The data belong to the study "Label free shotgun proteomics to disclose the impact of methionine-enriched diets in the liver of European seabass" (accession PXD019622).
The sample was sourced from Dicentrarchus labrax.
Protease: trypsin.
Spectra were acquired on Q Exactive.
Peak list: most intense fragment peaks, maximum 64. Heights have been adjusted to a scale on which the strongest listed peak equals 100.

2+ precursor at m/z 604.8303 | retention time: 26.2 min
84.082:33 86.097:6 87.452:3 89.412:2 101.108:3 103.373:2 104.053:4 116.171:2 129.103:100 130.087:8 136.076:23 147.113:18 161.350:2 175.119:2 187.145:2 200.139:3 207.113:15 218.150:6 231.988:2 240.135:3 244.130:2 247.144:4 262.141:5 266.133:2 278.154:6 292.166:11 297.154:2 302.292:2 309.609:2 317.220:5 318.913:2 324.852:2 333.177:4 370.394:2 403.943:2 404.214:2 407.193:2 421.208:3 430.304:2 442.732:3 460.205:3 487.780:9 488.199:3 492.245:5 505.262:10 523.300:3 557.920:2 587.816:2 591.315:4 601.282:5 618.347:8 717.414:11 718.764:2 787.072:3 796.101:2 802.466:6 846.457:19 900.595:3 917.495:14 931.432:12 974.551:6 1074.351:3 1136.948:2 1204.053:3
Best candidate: AYKEVLTAADK
ID confidence: 99%
Other candidates: none in contention
Modified residues: none
Mass error: +1.0 ppm
Explained intensity: 66%
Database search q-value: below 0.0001
Protein's organism: Dicentrarchus labrax
Measured neutral mass: 1207.646 Da
Fragment ions:
84.08: imm K-NH3
86.10: imm L/I
101.11: imm K
129.10: y1-H2O
130.09: y1-NH3
136.08: imm Y
147.11: y1
207.11: a2
244.13: y2-H2O
262.14: y2
333.18: y3
404.21: y4
421.21: int. YKE
487.78: y9(2+)
492.25: b4
505.26: y5
591.32: b5
618.35: y6
717.41: y7
846.46: y8
974.55: y9